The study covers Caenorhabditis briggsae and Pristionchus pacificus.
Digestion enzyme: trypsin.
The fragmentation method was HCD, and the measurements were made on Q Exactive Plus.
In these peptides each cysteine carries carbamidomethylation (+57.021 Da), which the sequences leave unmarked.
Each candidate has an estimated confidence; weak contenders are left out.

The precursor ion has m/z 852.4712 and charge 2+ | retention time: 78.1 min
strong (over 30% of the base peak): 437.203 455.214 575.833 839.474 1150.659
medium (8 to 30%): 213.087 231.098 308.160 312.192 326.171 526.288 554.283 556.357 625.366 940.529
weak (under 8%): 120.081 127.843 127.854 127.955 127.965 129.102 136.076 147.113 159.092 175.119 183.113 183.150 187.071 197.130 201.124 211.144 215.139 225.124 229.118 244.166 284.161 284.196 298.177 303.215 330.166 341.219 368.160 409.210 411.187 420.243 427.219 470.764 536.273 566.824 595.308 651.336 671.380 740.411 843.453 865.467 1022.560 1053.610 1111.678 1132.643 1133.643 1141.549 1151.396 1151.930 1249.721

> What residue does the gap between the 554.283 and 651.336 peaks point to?
Between the peaks lies a gap of 97.053, matching proline (P), for which the residue mass is 97.053.

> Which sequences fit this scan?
{"[Gln->pyro-Glu]-QITEVPLTPADGPVRK": "confident"}

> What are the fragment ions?
129.102	y1-H2O
147.113	y1
183.150	internal PL-CO
187.071	internal AD
197.130	a2
201.124	internal EV-CO
211.144	internal PL
213.087	internal TE-H2O
215.139	internal IT
225.124	b2
229.118	internal EV
231.098	internal TE
298.177	a3
303.215	y2
308.160	b3-H2O
312.192	internal PLT
326.171	b3
330.166	internal TEV
420.243	y8++
427.219	a4
437.203	b4-H2O
455.214	b4
470.764	y9++
526.288	a5
536.273	b5-H2O
554.283	b5
556.357	y5
566.824	y11-H2O++
575.833	y11++
595.308	internal PLTPAD
625.366	y12++
651.336	b6
671.380	y6
740.411	y14++
839.474	y8
865.467	b8
940.529	y9
1053.610	y10
1132.643	y11-H2O
1133.643	y11-NH3
1150.659	y11
1249.721	y12

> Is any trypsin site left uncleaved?
The sequence shows 1: after R15.

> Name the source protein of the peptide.
Uncharacterized protein (WBGene00104946, A0A8R1YFW3, Pristionchus pacificus), residues 3274 to 3289.

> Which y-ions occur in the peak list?
y1, y2, y5, y6, y8, y9, y10, y11, y12 and y14.